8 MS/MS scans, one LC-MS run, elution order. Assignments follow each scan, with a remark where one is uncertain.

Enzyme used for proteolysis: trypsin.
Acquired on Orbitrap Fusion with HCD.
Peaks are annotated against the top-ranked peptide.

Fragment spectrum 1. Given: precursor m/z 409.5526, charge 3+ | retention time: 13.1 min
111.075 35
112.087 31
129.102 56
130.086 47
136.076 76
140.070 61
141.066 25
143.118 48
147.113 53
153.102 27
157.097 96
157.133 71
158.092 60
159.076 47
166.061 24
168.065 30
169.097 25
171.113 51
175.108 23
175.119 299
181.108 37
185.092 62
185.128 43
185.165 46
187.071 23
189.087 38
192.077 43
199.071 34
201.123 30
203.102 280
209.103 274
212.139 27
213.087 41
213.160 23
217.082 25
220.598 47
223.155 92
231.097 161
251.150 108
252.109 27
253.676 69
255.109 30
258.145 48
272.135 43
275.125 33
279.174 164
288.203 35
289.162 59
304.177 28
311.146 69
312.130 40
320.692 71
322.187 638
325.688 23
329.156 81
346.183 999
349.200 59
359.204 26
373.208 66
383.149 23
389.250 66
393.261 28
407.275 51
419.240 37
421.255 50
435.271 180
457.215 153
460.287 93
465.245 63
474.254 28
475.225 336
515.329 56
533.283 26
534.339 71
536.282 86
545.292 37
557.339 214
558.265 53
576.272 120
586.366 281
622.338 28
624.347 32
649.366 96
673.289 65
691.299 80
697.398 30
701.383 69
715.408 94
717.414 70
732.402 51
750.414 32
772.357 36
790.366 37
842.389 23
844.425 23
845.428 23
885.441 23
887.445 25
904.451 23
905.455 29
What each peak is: 346.18: y3, 322.19: b3, 475.23: y4, 175.12: y1, 203.10: TE-CO internal, 209.10: AH internal, 435.27: b4, 231.10: TE internal, 457.22: y4-H2O, 576.27: y5, 251.15: HI internal, 649.37: b6, 223.16: HI-CO internal, 329.16: y3-NH3, 691.30: y6, 534.34: b5, 157.13: a2, 673.29: y6-H2O, 465.25: HIVD internal, 158.09: y1-NH3, 289.16: y2, 558.27: y5-H2O, 732.40: b7-H2O, 407.28: a4, 421.26: AHIV internal, 159.08: EG-CO internal, 185.17: IV-CO internal, 185.13: b2, 272.14: y2-NH3, 213.09: TE-H2O internal, 189.09: DT-CO internal, 181.11: AH-CO internal, 790.37: y7, 772.36: y7-H2O, 199.07: DT-H2O internal, 750.41: b7, 112.09: imm(R-NH3), 304.18: b3-H2O, 217.08: DT internal, 187.07: EG internal, 885.44: y8-H2O, 213.16: IV internal
Candidate: IAHIVDTEGNR via the M+2 peak
Estimated probability: 99%
Mods: none | Calculated monoisotopic mass: 1223.6258 Da | Order not shown by the fragments: I1-A2

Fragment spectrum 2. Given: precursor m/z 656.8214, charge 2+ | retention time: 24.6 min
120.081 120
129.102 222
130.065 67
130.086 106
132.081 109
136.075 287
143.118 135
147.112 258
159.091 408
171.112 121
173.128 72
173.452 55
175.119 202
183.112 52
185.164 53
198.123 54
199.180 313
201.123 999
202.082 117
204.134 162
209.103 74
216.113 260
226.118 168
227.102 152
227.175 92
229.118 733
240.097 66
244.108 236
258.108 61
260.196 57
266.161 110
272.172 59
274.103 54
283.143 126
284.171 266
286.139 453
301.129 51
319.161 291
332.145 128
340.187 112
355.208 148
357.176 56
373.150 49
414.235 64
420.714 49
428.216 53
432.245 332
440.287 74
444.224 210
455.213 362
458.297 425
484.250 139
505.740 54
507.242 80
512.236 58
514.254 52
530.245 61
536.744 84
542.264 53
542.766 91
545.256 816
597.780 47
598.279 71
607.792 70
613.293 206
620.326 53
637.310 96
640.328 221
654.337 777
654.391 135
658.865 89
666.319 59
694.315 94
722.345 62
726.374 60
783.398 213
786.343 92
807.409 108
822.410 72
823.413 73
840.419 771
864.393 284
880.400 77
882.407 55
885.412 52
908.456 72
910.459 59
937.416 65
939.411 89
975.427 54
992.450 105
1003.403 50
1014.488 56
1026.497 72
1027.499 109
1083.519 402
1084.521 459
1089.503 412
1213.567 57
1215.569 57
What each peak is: 201.12: a2, 840.42: y8, 229.12: b2, 1084.52: y10 13C, 286.14: b3, 159.09: imm(W), 1083.52: y10, 284.17: y2, 147.11: y1, 129.10: y1-H2O, 783.40: y7, 613.29: y5, 355.21: y3, 484.25: y4, 266.16: y2-H2O, 1027.50: y9 13C, 130.09: y1-NH3, 542.77: y10++ 13C, 939.41: b9-H2O, 823.41: y8-H2O 13C, 822.41: y8-H2O, 1026.50: y9, 598.28: y11-H2O++ 13C, 726.37: y6, 357.18: GGIE internal, 542.26: y10++, 301.13: GWG internal, 420.71: y8++, 373.15: EGW internal, 597.78: y11-H2O++
Candidate: VEGWGGIEEAHK via the M+1 peak
Estimated probability: 99%
Mods: none | Calculated monoisotopic mass: 1310.6255 Da | Order not shown by the fragments: V1-E2

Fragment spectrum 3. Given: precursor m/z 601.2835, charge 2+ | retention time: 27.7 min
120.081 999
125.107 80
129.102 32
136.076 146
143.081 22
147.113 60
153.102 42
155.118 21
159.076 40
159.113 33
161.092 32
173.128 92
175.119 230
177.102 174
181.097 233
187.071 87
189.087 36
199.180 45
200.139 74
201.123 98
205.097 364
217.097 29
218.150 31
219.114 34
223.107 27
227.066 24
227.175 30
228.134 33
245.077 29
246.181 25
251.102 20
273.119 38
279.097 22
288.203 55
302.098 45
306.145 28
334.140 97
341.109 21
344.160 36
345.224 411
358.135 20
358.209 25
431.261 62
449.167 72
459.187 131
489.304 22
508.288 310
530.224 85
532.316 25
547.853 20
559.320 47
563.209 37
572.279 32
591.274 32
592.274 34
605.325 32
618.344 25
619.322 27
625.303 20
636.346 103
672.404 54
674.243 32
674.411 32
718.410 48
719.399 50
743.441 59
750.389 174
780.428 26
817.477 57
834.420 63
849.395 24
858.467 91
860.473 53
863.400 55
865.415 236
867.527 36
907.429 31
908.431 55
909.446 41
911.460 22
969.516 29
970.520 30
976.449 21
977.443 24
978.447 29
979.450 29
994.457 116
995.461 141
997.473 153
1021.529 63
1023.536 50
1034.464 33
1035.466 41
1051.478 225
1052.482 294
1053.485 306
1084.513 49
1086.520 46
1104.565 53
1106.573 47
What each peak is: 120.08: imm(F), 345.22: y3, 205.10: b2, 508.29: y4, 1053.49: y9 13C2, 1052.48: y9 13C, 865.42: y7, 175.12: y1, 1051.48: y9, 750.39: y6, 177.10: a2, 136.08: imm(Y), 995.46: y8 13C, 994.46: y8, 636.35: y5, 334.14: b3, 187.07: GE internal, 449.17: b4, 288.20: y2, 302.10: GED internal, 159.08: GE-CO internal, 563.21: b5, 674.24: b6-NH3, 245.08: ED internal, 306.15: a3, 619.32: y5-NH3, 227.07: ED-H2O internal, 976.45: y8-H2O, 358.14: DNQ internal
Candidate: FGEDNQYGLR via the M+3 peak
Estimated probability: 99%
Mods: none | Calculated monoisotopic mass: 1197.5415 Da | Order not shown by the fragments: none

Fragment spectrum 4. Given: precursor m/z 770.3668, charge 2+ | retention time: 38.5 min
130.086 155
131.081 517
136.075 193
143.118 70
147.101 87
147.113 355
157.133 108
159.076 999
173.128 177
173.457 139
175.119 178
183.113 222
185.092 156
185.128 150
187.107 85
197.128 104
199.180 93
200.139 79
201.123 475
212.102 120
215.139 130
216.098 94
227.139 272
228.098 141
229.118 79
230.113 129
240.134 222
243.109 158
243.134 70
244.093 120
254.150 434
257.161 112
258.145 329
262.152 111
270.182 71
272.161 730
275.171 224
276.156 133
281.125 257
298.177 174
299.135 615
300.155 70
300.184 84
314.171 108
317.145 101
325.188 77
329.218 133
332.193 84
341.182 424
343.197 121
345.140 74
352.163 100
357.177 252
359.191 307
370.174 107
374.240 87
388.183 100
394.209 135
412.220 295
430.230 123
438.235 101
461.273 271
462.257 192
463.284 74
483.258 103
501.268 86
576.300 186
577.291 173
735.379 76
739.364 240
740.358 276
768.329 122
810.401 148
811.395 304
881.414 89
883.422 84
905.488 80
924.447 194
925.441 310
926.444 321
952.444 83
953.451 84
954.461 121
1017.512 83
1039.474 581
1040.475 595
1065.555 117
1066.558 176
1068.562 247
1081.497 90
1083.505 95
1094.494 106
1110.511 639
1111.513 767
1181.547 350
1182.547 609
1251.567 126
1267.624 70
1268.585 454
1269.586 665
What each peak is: 159.08: b2, 1111.51: y10 13C, 272.16: b3, 1269.59: y12 13C, 1110.51: y10, 1040.48: y9 13C, 1039.47: y9, 131.08: a2, 201.12: LS internal, 1268.59: y12, 254.15: b3-H2O, 341.18: b4-H2O, 147.11: y1, 1181.55: y11, 258.15: y2-NH3, 359.19: b4, 412.22: b5-H2O, 461.27: y4, 739.36: y6, 275.17: y2, 183.11: LS-H2O internal, 924.45: y8, 136.08: imm(Y), 576.30: y5, 173.13: LS-CO internal, 130.09: y1-NH3, 185.13: AL internal, 810.40: y7, 230.11: SAA internal, 1251.57: y12-NH3, 430.23: b5, 343.20: ALSA internal, 212.10: SAA-H2O internal, 257.16: y2-H2O, 157.13: AL-CO internal, 483.26: b6-H2O, 374.24: y3, 501.27: b6, 187.11: SV internal, 345.14: SAAN[+0.9840] internal
Candidate: SALSAAN[+0.9840]NAYDSVQK
Estimated probability: 70%
Competing matches: SALSAANN[+0.9840]AYDSVQK [30%]
Positional isomers that this scan does not fully resolve.

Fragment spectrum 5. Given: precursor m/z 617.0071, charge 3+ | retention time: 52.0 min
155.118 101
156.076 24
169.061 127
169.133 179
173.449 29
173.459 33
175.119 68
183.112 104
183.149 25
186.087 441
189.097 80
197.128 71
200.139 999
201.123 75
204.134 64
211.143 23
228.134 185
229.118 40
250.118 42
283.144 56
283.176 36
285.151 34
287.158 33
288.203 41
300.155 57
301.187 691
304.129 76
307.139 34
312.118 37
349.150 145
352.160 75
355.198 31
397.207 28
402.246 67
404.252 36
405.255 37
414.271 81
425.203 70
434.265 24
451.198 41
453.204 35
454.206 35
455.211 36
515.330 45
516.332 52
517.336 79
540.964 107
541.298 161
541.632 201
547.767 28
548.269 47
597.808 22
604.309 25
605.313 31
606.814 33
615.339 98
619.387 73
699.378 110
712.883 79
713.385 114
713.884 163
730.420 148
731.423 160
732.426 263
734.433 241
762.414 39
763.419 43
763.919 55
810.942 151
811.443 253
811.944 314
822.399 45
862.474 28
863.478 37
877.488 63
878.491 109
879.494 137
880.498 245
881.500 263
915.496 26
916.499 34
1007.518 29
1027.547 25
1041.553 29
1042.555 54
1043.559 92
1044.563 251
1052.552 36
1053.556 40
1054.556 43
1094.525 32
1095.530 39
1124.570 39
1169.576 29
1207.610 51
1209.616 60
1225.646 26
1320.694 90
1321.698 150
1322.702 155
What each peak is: 200.14: a2, 301.19: y3, 811.94: y15++ 13C2, 811.44: y15++ 13C, 541.63: y15+++ 13C2, 228.13: b2, 713.88: y13++ 13C2, 541.30: y15+++ 13C, 810.94: y15++, 713.39: y13++ 13C, 540.96: y15+++, 414.27: y4, 712.88: y13++, 204.13: y2, 1054.56: y9 13C2, 1053.56: y9 13C, 762.41: y14++, 1052.55: y9, 283.18: y3-H2O, 916.50: y8 13C, 355.20: PVGT internal, 915.50: y8
Candidate: NIPVGTTIHC[+57.0215]VEILPGK via the M+1 peak
Estimated probability: 99%
Mods: carbamidomethylation on C10 | Calculated monoisotopic mass: 1846.9975 Da | Order not shown by the fragments: N1-I2, G5-I8, C10-I13, G16-K17

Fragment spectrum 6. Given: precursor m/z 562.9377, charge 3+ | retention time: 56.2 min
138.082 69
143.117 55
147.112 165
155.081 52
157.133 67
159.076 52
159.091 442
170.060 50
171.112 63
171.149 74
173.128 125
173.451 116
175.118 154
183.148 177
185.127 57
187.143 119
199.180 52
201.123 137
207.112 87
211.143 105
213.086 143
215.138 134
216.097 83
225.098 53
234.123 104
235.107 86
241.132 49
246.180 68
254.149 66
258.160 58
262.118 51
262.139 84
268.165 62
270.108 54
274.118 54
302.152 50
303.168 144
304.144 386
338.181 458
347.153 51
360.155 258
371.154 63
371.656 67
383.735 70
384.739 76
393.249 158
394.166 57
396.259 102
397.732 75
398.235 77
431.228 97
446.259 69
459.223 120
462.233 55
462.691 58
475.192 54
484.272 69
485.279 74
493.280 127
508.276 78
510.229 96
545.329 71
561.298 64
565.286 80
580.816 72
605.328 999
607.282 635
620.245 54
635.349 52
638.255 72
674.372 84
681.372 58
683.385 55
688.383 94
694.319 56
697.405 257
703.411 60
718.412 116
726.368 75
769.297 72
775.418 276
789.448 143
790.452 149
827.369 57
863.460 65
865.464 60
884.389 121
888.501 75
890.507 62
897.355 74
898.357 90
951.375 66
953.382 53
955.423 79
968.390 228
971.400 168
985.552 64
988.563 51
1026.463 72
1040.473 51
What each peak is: 605.33: y5, 360.16: PDF internal, 968.39: b8, 147.11: y1, 393.25: y3, 790.45: y7 13C, 303.17: y5++, 789.45: y7, 459.22: PDFV internal, 718.41: y6, 898.36: b7 13C, 508.28: y4, 897.36: b7, 638.26: b5, 769.30: b6, 246.18: y2, 620.25: b5-H2O, 475.19: b4
Candidate: YSHSYMQALPDFVK via the M+1 peak
Estimated probability: 99%
Mods: none | Calculated monoisotopic mass: 1684.7919 Da | Order not shown by the fragments: Y1-S4

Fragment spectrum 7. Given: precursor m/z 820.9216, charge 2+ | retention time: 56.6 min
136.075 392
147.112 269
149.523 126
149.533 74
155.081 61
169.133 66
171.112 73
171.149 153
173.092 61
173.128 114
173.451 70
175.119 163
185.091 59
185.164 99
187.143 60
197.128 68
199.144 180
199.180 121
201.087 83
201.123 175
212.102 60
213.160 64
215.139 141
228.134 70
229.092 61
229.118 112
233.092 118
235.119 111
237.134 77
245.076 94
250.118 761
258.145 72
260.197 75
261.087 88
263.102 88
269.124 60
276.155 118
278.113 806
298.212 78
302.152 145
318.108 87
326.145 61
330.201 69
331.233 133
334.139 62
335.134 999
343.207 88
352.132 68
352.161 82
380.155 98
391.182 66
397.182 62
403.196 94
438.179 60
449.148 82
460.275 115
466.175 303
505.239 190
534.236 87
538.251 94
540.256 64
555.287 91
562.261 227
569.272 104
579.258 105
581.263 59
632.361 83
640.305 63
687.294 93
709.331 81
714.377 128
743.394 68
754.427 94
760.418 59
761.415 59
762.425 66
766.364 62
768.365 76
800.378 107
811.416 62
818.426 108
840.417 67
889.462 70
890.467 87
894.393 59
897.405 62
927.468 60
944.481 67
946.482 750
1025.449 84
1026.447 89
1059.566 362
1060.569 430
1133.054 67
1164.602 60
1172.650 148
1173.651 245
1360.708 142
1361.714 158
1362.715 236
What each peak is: 335.13: b3, 278.11: b2, 250.12: a2, 946.48: y9, 1060.57: y10 13C, 136.08: imm(Y), 1059.57: y10, 466.18: b4, 147.11: y1, 1173.65: y11 13C, 1362.72: y13 13C2, 1361.71: y13 13C, 1172.65: y11, 302.15: GML internal, 1360.71: y13, 331.23: y3, 460.28: y4, 579.26: b5, 261.09: b2-NH3, 318.11: b3-NH3, 890.47: y8 13C, 632.36: y6, 201.09: AE internal, 449.15: b4-NH3, 260.20: y2, 171.11: IG internal, 889.46: y8, 743.39: y7-NH3, 352.13: YGM internal, 762.43: y7 13C2, 155.08: TA-H2O internal, 173.09: TA internal, 438.18: a4, 761.42: y7 13C, 760.42: y7
Candidate: NYGMLIGEQTAEAIK via the M+3 peak
Estimated probability: 99%
Mods: none | Calculated monoisotopic mass: 1636.8131 Da | Order not shown by the fragments: N1-Y2, T10-A11

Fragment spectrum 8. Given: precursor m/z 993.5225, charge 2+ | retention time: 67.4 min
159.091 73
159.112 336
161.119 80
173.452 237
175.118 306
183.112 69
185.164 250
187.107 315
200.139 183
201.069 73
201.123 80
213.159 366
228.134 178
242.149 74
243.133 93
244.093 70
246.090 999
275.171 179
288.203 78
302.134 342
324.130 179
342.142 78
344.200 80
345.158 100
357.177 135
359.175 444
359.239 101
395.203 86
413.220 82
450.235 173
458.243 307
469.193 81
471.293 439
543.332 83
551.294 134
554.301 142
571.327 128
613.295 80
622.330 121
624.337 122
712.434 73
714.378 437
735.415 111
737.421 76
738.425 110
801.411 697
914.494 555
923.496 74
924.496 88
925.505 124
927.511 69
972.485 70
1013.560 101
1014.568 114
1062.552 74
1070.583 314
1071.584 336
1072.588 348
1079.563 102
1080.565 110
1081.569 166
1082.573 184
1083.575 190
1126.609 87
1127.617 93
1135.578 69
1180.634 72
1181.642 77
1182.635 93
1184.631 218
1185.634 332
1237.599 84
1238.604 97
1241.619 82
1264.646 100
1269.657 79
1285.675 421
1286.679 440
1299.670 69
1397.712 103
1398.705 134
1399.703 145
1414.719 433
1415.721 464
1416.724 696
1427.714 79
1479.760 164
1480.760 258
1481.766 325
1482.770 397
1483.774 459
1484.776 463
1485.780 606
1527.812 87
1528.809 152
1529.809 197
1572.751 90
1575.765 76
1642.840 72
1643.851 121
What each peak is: 801.41: b7, 1416.72: y13 13C2, 914.49: y8, 1415.72: y13 13C, 359.18: MNI internal, 1286.68: y12 13C, 714.38: y6, 1414.72: y13, 1285.68: y12, 1482.77: b14-H2O 13C3, 213.16: b2, 1072.59: y10 13C2, 1071.58: y10 13C, 1185.63: b11 13C, 1481.77: b14-H2O 13C2, 1070.58: y10, 458.24: b4, 175.12: y1, 1480.76: b14-H2O 13C, 185.16: a2, 1184.63: b11, 1529.81: y14 13C2, 1479.76: b14-H2O, 1528.81: y14 13C, 554.30: b5-NH3, 357.18: NIE internal, 571.33: b5, 1014.57: y9 13C, 359.24: y3, 1013.56: y9, 345.16: VMN internal, 1527.81: y14, 543.33: a5, 344.20: b3, 288.20: y2, 972.49: b9
Candidate: LVMNIETNGVISPEEAIR via the M+1 peak
Estimated probability: 99%
Mods: none | Calculated monoisotopic mass: 1984.0299 Da | Order not shown by the fragments: L1-V2, P13-E15